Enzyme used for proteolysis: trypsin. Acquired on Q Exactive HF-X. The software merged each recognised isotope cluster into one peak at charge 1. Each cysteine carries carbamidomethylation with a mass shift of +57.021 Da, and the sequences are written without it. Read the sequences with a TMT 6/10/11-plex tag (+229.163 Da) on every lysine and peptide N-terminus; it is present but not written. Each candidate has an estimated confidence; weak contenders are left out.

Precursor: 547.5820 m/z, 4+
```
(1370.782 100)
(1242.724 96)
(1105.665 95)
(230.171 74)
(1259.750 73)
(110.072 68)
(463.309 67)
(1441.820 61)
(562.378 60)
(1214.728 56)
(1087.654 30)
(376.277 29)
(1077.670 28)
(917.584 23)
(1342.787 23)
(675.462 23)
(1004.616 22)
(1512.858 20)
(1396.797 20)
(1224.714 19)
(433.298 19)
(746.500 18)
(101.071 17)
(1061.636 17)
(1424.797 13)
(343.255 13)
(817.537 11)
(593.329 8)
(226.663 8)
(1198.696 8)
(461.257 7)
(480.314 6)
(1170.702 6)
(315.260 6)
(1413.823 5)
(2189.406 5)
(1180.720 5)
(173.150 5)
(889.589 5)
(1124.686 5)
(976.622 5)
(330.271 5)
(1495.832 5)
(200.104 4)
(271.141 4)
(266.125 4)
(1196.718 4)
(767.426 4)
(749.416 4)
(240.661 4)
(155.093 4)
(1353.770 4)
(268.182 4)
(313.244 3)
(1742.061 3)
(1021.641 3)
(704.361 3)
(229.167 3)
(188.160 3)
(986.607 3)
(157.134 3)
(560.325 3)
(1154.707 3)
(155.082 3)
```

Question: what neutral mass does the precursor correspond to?
2186.299 Da, from (m/z − 1.00728) × 4.

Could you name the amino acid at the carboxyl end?
Lysine, written K.

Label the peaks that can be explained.
y1	376.277
y2	463.309
y3	562.378
y4	675.462
y5	746.500
y6	817.537
b3	461.257
b4	560.325
b5	917.584
b6	1004.616
b7	1105.665
b8	1242.724
b9	1370.782
b10	1441.820
b11	1512.858
b6-H2O	986.607
b7-H2O	1087.654
b8-H2O	1224.714
b10-NH3	1424.797
b11-NH3	1495.832
a5	889.589
a6	976.622
a7	1077.670
a8	1214.728
a9	1342.787
a10	1413.823
internal-QA	200.104
internal-HQ	266.125
internal-QAA	271.141
immonium Q	101.071
immonium H	110.072
whole tag	230.171

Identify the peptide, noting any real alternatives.
SSGVKSTHQAAIVSK
Probability: 0.99

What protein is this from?
Caldesmon (CALD1, Q05682), residues 660 to 674.

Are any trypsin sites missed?
1, after K5.